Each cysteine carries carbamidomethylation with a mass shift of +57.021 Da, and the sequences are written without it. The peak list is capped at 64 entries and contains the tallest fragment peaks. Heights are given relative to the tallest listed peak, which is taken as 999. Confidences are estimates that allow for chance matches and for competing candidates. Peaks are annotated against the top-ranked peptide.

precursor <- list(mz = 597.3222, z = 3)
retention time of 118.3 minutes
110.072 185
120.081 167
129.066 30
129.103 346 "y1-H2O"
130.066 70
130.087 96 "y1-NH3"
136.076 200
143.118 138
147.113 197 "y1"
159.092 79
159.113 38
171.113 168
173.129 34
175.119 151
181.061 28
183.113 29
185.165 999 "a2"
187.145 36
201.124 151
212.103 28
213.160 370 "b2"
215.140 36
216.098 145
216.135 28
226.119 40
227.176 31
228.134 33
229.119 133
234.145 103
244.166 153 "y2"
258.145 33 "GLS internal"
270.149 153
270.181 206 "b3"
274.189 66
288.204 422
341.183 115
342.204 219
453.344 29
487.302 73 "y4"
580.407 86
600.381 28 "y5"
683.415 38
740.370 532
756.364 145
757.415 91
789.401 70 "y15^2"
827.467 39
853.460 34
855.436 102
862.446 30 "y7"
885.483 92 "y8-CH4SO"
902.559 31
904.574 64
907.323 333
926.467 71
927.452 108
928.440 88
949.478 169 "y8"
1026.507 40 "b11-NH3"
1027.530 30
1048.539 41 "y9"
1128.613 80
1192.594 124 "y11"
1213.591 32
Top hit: VLGLSQGSVSDM[+15.9949]LSRPK, probability 99%
Modifications: oxidation on M12; Elemental formula: C75H132N22O26S; Calculated mass: 1788.9404 Da; Error: +2.4 ppm; Matched intensity: 38%; Observed mass: 1788.945 Da; Residues whose order the peaks leave open: V1-L2, L4-Q6, G7-S8, D11-M12, S14-R15

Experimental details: Sample species: Homo sapiens. The protease here was trypsin. Fragmentation | HCD.